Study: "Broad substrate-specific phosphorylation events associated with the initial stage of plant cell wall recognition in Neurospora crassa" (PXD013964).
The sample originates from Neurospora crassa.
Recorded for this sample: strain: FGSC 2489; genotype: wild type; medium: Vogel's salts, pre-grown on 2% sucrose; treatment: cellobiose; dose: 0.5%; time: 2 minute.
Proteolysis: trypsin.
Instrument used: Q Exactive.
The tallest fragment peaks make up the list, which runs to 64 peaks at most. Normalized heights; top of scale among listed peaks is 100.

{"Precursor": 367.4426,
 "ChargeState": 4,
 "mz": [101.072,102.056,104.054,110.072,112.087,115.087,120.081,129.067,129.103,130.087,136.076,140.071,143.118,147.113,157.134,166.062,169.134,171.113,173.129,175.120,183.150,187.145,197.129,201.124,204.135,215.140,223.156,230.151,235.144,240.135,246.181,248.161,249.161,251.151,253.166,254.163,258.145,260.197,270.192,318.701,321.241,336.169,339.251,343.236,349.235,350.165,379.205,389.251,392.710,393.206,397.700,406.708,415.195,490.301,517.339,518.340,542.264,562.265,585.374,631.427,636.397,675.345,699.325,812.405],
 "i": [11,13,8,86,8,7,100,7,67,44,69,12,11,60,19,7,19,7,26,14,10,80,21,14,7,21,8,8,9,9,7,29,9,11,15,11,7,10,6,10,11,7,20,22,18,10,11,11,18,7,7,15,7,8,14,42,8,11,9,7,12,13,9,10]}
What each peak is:
* 120.081 = imm F
* 110.072 = imm H
* 136.076 = imm Y
* 129.103 = y1-H2O
* 147.113 = y1
* 130.087 = y1-NH3
* 248.161 = y2
* 406.708 = b6^2+
* 253.166 = b2-NH3
* 102.056 = imm E
* 675.345 = b5
* 562.265 = int REEF
* 379.205 = y3
* 251.151 = int HI
* 812.405 = b6
* 104.054 = imm M
* 223.156 = int HI-CO
* 230.151 = y2-H2O
* 112.087 = imm R-NH3
* 542.264 = y4
* 415.195 = int REE
* 397.700 = b6-H2O^2+
* 270.192 = b2
Best match: LREEFHIYMTK, 0.99
Modifications: none | Formula: C67H103N17O18S | Precursor mass error: +1.7 ppm | Cleavages seen: 7 of 10 | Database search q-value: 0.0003 | Organism: Neurospora crassa